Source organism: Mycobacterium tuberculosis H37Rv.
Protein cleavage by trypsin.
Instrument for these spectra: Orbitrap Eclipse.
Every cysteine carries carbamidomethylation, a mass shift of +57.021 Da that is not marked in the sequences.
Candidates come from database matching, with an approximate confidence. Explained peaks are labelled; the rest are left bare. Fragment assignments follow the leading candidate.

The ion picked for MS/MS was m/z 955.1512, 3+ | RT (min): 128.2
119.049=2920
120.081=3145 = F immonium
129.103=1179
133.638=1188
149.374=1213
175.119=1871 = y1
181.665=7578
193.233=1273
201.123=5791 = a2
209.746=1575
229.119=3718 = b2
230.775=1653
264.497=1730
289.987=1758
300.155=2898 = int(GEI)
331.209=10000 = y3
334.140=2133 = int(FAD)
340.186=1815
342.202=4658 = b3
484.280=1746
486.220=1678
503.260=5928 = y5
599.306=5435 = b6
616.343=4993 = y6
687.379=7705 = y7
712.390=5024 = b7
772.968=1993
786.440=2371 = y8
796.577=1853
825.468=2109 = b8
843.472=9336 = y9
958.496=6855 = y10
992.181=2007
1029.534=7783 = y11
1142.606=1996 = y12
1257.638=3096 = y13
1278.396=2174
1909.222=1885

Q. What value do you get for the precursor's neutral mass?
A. A neutral mass of 2862.432 Da follows from (m/z − 1.00728) × 3.

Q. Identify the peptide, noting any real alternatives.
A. DLIAGEILATDFEFADLADGVAIGDGVR
Probability: 99%
Next best: none